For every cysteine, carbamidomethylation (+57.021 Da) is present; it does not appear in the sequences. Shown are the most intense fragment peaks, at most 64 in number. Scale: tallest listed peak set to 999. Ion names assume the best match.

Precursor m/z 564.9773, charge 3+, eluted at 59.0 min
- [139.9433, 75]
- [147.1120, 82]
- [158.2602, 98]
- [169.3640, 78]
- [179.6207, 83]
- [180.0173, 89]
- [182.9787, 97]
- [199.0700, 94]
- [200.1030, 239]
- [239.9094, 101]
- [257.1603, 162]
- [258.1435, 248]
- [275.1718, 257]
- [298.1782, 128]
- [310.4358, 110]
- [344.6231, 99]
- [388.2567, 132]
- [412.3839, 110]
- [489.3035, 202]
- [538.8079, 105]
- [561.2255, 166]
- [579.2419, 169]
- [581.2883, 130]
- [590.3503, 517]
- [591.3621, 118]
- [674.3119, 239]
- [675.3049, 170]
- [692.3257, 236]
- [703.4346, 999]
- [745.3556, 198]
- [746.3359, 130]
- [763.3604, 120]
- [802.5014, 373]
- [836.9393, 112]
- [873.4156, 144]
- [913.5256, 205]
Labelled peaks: 703.4346 is y6 | 590.3503 is y5 | 802.5014 is y7 | 275.1718 is y2 | 258.1435 is y2-NH3 | 200.1030 is int AQ | 674.3119 is b6-H2O | 692.3257 is b6 | 489.3035 is y4 | 745.3556 is b7-H2O | 675.3049 is b6-NH3 | 579.2419 is b5 | 561.2255 is b5-H2O | 257.1603 is y2-H2O | 873.4156 is b8-H2O | 388.2567 is y3 | 746.3359 is b7-NH3 | 763.3604 is b7 | 199.0700 is b2-NH3 | 147.1120 is y1
Match: QSESFLAQVLTTIQK, probability 99%
Chemical formula: C75H125N19O25
Calculated monoisotopic mass: 1691.9094 Da
Error: +0.4 ppm
Cleavages seen: 10 of 14
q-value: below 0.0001
Observed mass: 1691.910 Da

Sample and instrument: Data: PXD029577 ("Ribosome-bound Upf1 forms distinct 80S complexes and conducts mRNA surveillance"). This one is from Saccharomyces cerevisiae. Conditions of this sample: method: Orbitrap Fusion Lumos, C-terminal FLAG tag dataset. The digesting enzyme was trypsin.